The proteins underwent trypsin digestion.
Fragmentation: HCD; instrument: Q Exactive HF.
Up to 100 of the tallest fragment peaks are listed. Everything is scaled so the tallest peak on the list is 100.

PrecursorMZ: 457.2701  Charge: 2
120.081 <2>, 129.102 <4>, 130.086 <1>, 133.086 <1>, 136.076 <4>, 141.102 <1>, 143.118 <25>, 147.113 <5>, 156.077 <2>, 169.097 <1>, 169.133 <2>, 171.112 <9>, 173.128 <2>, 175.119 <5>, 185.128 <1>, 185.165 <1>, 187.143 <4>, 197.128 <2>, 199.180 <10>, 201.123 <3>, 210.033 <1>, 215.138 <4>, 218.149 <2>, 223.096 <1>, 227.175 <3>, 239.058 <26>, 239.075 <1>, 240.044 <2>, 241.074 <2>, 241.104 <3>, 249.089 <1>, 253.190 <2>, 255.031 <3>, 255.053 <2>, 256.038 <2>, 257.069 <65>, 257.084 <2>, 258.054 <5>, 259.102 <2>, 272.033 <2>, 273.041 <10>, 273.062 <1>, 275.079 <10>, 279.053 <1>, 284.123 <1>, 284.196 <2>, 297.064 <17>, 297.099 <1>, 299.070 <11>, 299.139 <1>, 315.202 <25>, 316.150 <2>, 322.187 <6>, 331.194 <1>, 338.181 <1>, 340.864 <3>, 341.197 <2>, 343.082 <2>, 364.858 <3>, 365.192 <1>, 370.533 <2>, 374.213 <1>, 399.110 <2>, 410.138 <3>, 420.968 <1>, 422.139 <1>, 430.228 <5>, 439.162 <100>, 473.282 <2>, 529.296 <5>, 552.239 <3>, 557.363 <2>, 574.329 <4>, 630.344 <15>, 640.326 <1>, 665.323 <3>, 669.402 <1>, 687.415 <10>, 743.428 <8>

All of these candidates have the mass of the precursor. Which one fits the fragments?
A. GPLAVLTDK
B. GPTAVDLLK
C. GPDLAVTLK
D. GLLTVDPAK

Chosen: D (GLLTVDPAK). The b and y ions that match come to 1 for A, 1 for B, 1 for C and 9 for D.

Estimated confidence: confident
Fragment ions: 129.102 -> y1-H2O, 130.086 -> y1-NH3, 143.118 -> a2, 147.113 -> y1, 171.112 -> b2, 201.123 -> y2-NH3, 218.149 -> y2, 284.123 -> internal-DPA, 284.196 -> b3, 315.202 -> y3, 316.150 -> internal-TVD, 430.228 -> y4, 529.296 -> y5, 630.344 -> y6, 743.428 -> y7